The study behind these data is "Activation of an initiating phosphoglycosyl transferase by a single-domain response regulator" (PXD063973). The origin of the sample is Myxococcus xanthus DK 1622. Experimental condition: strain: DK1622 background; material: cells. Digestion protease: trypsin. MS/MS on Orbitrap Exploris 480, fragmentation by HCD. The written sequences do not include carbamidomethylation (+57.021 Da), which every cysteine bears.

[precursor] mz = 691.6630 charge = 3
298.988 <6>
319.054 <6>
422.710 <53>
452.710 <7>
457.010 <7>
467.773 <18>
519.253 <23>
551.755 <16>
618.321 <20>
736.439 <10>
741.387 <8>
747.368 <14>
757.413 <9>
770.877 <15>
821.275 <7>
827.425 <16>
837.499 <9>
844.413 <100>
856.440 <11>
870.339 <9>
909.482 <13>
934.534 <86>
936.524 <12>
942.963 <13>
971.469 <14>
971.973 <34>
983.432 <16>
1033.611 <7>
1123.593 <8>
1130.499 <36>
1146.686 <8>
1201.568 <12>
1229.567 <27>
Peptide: MGSSGIWELFVPEVGEGTR, carrying a sodium ion in place of a proton (+21.982 Da) at an undetermined site
Chance of being right: 90%
Source protein: 1,4-alpha-glucan branching enzyme GlgB (glgB, Q1D654); Protein positions: 171-189; Protein's organism: Myxococcus xanthus
Matched peaks: {"422.710": "y8²⁺", "519.253": "y5", "618.321": "y6", "747.368": "y7", "770.877": "y13²⁺", "827.425": "y14²⁺", "844.413": "y8", "870.339": "b8", "942.963": "y17²⁺", "971.469": "y18²⁺", "983.432": "b9", "1130.499": "b10", "1201.568": "a11", "1229.567": "b11"}